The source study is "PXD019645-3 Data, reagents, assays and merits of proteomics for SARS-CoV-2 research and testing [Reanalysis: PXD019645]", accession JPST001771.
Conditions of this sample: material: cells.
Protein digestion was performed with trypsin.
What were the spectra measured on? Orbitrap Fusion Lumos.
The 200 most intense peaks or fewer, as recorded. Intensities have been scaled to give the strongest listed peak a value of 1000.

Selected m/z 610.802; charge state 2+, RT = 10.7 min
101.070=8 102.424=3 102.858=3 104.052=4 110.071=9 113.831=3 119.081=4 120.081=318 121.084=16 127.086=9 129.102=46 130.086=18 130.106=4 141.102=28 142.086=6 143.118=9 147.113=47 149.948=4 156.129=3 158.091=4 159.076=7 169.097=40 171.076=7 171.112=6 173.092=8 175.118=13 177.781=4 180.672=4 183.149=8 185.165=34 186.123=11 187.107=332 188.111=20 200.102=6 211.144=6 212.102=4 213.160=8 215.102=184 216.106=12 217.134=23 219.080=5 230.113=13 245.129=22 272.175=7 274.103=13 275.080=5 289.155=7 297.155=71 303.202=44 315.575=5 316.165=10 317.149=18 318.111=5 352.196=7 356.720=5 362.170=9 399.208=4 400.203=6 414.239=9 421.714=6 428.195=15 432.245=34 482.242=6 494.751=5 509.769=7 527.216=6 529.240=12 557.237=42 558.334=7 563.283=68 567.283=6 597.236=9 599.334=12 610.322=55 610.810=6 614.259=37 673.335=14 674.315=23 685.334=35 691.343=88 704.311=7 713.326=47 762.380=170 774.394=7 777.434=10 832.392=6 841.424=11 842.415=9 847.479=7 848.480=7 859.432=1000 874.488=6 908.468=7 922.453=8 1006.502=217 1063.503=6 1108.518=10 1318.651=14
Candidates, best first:
* DVFPAQMEGVK, 0.99
Share of listed intensity explained: 83%
Cleavages seen: 8 of 10
Observed mass: 1219.589 Da
Order not shown by the fragments: D1-V2, G9-V10
Peak identities:
- 147.11: y1+
- 303.20: y3+
- 432.25: y4+
- 563.28: y5+
- 691.34: y6+
- 762.38: y7+
- 859.43: y8+
- 1006.50: y9+
- 215.10: b2+
- 362.17: b3+
- 129.10: y1-H2O+
- 130.09: y1-NH3+
- 673.34: y6-H2O+
- 674.32: y6-NH3+
- 841.42: y8-H2O+
- 494.75: y9-H2O++
- 187.11: a2+
- 141.10: internal PA-CO
- 169.10: internal PA
- 200.10: internal AQ
- 217.13: internal FP-CO
- 245.13: internal FP
- 297.16: internal PAQ
- 316.17: internal FPA
- 318.11: internal MEG
- 428.20: internal PAQM
- 557.24: internal PAQME
- 614.26: internal PAQMEG
- 101.07: immonium Q
- 104.05: immonium M
- 120.08: immonium F
- 121.08: immonium F isotope
- 130.11: y1-H2O+ isotope
- 188.11: a2+ isotope
- 216.11: b2+ isotope